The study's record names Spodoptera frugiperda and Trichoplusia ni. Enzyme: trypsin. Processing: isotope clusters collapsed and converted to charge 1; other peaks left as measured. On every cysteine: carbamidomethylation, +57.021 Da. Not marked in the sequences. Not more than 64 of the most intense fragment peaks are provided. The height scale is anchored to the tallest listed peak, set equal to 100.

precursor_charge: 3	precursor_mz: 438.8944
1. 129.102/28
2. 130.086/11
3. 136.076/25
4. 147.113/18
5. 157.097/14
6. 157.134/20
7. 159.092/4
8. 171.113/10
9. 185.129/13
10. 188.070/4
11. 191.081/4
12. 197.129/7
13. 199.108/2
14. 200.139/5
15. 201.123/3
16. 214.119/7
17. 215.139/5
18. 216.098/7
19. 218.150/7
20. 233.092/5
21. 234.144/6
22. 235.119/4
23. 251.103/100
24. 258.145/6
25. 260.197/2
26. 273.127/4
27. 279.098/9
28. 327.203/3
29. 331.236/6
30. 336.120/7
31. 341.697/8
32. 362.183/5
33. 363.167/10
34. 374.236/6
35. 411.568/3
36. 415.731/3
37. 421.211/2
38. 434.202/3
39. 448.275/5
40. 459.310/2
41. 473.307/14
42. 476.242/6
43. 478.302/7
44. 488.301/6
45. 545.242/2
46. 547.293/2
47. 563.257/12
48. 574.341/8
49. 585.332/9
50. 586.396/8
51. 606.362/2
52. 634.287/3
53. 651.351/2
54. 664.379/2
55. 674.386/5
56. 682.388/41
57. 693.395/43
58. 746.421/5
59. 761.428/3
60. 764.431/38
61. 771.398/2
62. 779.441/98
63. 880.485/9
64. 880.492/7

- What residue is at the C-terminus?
  Lysine (K)

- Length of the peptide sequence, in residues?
  Peptide length = 12 residues.

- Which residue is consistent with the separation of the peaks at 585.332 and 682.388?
  Spacing 97.056 -> proline (P), residue mass 97.053.

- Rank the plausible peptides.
  DYGVTPPHTISK - secure, 99%

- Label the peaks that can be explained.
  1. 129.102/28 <y1-H2O>
2. 130.086/11 <y1-NH3>
3. 136.076/25 <immonium Y>
4. 147.113/18 <y1>
5. 157.097/14 <internal GV>
6. 157.134/20 <unknown>
7. 159.092/4 <unknown>
8. 171.113/10 <internal TP-CO>
9. 185.129/13 <unknown>
10. 188.070/4 <unknown>
11. 191.081/4 <unknown>
12. 197.129/7 <internal TI-H2O>
13. 199.108/2 <internal TP>
14. 200.139/5 <unknown>
15. 201.123/3 <internal VT>
16. 214.119/7 <unknown>
17. 215.139/5 <internal TI>
18. 216.098/7 <unknown>
19. 218.150/7 <unknown>
20. 233.092/5 <unknown>
21. 234.144/6 <y2>
22. 235.119/4 <internal PH>
23. 251.103/100 <a2>
24. 258.145/6 <internal GVT>
25. 260.197/2 <unknown>
26. 273.127/4 <unknown>
27. 279.098/9 <b2>
28. 327.203/3 <unknown>
29. 331.236/6 <unknown>
30. 336.120/7 <b3>
31. 341.697/8 <y6 2+>
32. 362.183/5 <unknown>
33. 363.167/10 <unknown>
34. 374.236/6 <unknown>
35. 411.568/3 <unknown>
36. 415.731/3 <unknown>
37. 421.211/2 <internal YGVT>
38. 434.202/3 <b8 2+>
39. 448.275/5 <y4>
40. 459.310/2 <unknown>
41. 473.307/14 <unknown>
42. 476.242/6 <unknown>
43. 478.302/7 <unknown>
44. 488.301/6 <unknown>
45. 545.242/2 <unknown>
46. 547.293/2 <unknown>
47. 563.257/12 <unknown>
48. 574.341/8 <unknown>
49. 585.332/9 <y5>
50. 586.396/8 <unknown>
51. 606.362/2 <unknown>
52. 634.287/3 <unknown>
53. 651.351/2 <unknown>
54. 664.379/2 <y6-H2O>
55. 674.386/5 <unknown>
56. 682.388/41 <y6>
57. 693.395/43 <unknown>
58. 746.421/5 <unknown>
59. 761.428/3 <y7-H2O>
60. 764.431/38 <unknown>
61. 771.398/2 <unknown>
62. 779.441/98 <y7>
63. 880.485/9 <unknown>
64. 880.492/7 <y8>

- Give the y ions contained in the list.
  y1, y2, y4, y5, y6, y7 and y8.